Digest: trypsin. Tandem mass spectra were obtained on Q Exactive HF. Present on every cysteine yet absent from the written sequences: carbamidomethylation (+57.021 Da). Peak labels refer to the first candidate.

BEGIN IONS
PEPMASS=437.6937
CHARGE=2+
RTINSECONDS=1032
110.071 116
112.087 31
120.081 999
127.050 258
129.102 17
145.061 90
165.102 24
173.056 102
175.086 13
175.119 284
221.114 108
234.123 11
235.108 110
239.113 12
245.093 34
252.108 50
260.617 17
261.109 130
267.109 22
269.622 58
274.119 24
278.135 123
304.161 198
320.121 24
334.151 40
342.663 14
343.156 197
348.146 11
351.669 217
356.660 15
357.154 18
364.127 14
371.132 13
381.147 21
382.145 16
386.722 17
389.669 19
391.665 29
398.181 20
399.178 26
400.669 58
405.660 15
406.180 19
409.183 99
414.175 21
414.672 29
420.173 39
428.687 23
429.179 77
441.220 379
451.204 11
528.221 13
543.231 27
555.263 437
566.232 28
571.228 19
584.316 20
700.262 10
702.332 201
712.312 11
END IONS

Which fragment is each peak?
- y1 +R, 175.119
- y2 +E, 304.161
- y3 +H, 441.220
- y4 +N, 555.263
- y4++, 278.135
- y5 +F, 702.332
- y5++, 351.669
- y6++ +D, 409.183
- b2 +GD, 173.056
- b3 +F, 320.121
- b5 +NH, 571.228
- b6 +E, 700.262
- y4-NH3++, 269.622
- y5-H2O++, 342.663
- y5-NH3++, 343.156
- y6-NH3++, 400.669
- a2, 145.061
- a5, 543.231
- precursor-H2O++, 428.687
- precursor-NH3++, 429.179
- internal-HE-CO, 239.113
- internal-NH, 252.108
- internal-HE, 267.109
- internal-FNH, 399.178
- internal-FNHE, 528.221
- imm(H), 110.071
- imm(R-NH3), 112.087
- imm(F), 120.081

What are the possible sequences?
1. GDFNHER [99%]

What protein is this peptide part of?
Sodium/potassium-transporting ATPase subunit beta-1 (ATP1B1, P05026), residues 137 to 143.

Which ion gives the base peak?
The signal at m/z 120.081 corresponds to imm(F), namely the immonium ion of phenylalanine.